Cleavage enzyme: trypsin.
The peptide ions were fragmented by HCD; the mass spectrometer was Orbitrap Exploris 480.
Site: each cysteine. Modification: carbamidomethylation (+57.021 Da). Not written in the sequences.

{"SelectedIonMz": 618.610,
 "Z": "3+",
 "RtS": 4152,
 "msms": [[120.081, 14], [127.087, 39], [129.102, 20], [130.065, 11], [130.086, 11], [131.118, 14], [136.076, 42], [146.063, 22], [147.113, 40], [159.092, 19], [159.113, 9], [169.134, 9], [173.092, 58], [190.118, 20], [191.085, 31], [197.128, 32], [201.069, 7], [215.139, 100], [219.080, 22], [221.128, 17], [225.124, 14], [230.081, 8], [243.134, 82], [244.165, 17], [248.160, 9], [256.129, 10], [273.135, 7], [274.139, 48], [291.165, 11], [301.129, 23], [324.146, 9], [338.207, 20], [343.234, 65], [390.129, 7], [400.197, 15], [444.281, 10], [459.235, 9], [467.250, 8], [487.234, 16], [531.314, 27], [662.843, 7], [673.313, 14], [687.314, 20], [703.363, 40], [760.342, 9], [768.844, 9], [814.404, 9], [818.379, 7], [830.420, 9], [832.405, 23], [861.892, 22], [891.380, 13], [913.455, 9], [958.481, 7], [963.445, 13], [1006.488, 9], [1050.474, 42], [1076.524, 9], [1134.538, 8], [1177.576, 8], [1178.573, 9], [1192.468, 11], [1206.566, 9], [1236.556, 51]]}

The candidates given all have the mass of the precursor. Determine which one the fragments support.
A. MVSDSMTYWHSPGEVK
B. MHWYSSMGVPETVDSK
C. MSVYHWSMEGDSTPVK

Best fit: C

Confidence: 0.99
Peak labels: 129.102 -> y1-H2O, 130.086 -> y1-NH3, 136.076 -> Imm-Y, 147.113 -> y1, 159.092 -> Imm-W, 169.134 -> PV-CO internal, 191.085 -> a2, 197.128 -> PV internal, 201.069 -> b2-H2O, 219.080 -> b2, 273.135 -> YH-CO internal, 301.129 -> YH internal, 324.146 -> HW internal, 343.234 -> y3, 400.197 -> VYH internal, 444.281 -> y4, 487.234 -> SVYH internal, 531.314 -> y5, 687.314 -> y12++, 703.363 -> y7, 768.844 -> y13++, 818.379 -> y14++, 832.405 -> y8, 861.892 -> y15++, 891.380 -> b7, 963.445 -> y9, 1050.474 -> y10, 1236.556 -> y11